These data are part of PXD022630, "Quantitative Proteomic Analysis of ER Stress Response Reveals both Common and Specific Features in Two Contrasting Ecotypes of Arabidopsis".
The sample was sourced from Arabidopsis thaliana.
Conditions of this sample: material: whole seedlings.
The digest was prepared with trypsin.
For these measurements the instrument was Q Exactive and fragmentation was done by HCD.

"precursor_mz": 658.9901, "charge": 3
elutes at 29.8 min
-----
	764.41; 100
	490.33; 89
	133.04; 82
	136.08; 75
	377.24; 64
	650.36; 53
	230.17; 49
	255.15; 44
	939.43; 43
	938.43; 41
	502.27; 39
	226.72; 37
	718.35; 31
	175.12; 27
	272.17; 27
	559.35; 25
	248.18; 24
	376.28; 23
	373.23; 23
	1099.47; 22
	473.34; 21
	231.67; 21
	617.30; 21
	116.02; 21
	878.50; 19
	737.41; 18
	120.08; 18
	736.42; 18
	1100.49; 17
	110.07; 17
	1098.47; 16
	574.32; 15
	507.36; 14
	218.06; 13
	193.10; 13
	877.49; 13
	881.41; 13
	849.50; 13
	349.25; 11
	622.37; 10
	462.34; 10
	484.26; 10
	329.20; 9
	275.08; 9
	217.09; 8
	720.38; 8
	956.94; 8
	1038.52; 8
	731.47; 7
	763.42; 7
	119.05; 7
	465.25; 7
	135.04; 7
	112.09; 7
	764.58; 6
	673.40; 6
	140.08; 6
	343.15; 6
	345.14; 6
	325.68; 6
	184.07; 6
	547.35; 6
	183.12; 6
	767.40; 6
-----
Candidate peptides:
#1 [TMT6plex]-FIC[Carbamidomethyl]NLC[Carbamidomethyl]GYTDETPR	0.99
Molecular formula: C82[13C]4H132N21[15N]O27S2
Error: +15.5 ppm
Matched intensity: 69%
Bond coverage: 13 of 13
Annotation: y1 +R at 175.12, y2 +P at 272.17, y3 +T at 373.23, y4 +E at 502.27, y5 +D at 617.30, y6 +T at 718.35, y7 +Y at 881.41, y8 +G at 938.43, y9 +C[Carbamidomethyl] at 1098.47, b1 +[TMT6plex]-F at 377.24, b2 +I at 490.33, b3 +C[Carbamidomethyl] at 650.36, b4 +N at 764.41, b5 +L at 877.49, y2-NH3 at 255.15, y4-H2O at 484.26, a1 at 349.25, a2 at 462.34, a3 at 622.37, a4 at 736.42, a5 at 849.50, int(TD) at 217.09, int(C[Carbamidomethyl]G) at 218.06, int(C[Carbamidomethyl]N) at 275.08, imm R-NH3 at 112.09, imm F at 120.08, imm C(cam) at 133.04, imm Y at 136.08, cleaved tag at 230.17, y8 13C at 939.43